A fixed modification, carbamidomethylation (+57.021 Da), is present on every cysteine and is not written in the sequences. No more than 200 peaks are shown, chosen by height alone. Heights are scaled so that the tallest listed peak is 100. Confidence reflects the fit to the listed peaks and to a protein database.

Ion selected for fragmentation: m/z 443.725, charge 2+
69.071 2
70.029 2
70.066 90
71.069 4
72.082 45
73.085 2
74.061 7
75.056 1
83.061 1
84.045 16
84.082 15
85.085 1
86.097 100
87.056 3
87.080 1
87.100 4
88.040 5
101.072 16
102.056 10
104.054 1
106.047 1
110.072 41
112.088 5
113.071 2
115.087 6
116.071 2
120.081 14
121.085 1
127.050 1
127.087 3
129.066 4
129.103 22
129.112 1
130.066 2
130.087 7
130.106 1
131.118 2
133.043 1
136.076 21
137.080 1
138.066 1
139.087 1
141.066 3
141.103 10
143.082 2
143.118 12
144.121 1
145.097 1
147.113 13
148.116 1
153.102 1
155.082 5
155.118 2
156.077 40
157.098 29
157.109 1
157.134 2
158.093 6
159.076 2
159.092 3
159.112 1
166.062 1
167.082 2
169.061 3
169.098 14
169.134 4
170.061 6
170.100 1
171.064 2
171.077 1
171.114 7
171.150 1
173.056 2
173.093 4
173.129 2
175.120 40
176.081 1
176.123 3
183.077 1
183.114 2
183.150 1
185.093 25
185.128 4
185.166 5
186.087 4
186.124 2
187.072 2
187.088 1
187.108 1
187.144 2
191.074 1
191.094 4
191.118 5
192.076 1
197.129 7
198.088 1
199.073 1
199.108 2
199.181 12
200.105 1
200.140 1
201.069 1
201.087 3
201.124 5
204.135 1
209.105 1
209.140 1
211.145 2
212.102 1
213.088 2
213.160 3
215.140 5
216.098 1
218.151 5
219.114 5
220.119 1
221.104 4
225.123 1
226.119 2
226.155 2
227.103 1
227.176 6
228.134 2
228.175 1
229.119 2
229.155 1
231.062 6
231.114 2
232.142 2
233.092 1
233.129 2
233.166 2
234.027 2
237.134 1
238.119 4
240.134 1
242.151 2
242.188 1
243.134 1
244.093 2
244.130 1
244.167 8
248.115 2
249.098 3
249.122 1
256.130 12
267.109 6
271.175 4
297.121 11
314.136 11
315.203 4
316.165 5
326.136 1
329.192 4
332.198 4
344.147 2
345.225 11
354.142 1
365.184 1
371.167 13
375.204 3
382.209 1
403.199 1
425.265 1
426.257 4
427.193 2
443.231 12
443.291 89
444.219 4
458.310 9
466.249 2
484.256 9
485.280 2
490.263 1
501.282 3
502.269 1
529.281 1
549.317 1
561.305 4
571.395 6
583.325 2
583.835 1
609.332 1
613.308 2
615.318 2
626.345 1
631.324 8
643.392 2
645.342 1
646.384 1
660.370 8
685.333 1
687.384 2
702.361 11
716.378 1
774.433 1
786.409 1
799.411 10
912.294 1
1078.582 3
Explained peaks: 156.08 = y1 | 371.17 = y3 | 484.26 = y4 | 631.32 = y5 | 316.17 = y5++ | 702.36 = y6 | 799.41 = y7 | 185.09 = b2 | 256.13 = b3 | 403.20 = b4 | 138.07 = y1-H2O | 267.11 = y2-NH3 | 354.14 = y3-NH3 | 466.25 = y4-H2O | 613.31 = y5-H2O | 685.33 = y6-NH3 | 167.08 = b2-H2O | 238.12 = b3-H2O | 157.10 = a2 | 228.13 = a3 | 375.20 = a4 | 141.10 = internal PA-CO | 169.10 = internal PA | 173.13 = internal LS-CO | 183.11 = internal LS-H2O | 191.12 = internal AF-CO | 198.09 = internal SQ-H2O | 201.12 = internal LS | 216.10 = internal SQ | 219.11 = internal AF | 332.20 = internal AFL | 70.07 = imm P | 84.05 = imm Q-NH3 | 86.10 = imm L/I | 101.07 = imm Q | 110.07 = imm H | 120.08 = imm F | 71.07 = imm P M+1 | 87.10 = imm L/I M+1 | 121.09 = imm F M+1 | 170.10 = internal PA M+1 | 220.12 = internal AF M+1
Possible sequences:
1) SPAFLSQH (0.99)
Mods: none | Chemical formula: C40H59N11O12 | Share of listed intensity explained: 44% | Backbone bonds with an ion: 6 of 7 | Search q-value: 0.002 | Protein: Endonuclease YhcR (yhcR2, A0ABY3ZAI3) | Taxon: Streptomyces rimosus

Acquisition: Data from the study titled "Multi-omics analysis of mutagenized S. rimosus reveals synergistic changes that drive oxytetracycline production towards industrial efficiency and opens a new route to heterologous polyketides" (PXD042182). Source species: Streptomyces rimosus subsp. rimosus. The sample: material: cells. Enzyme: trypsin. Spectra were acquired on Q Exactive HF. Peaks come from MaxQuant's processed lists, in which most multiply charged fragments are given as 1+.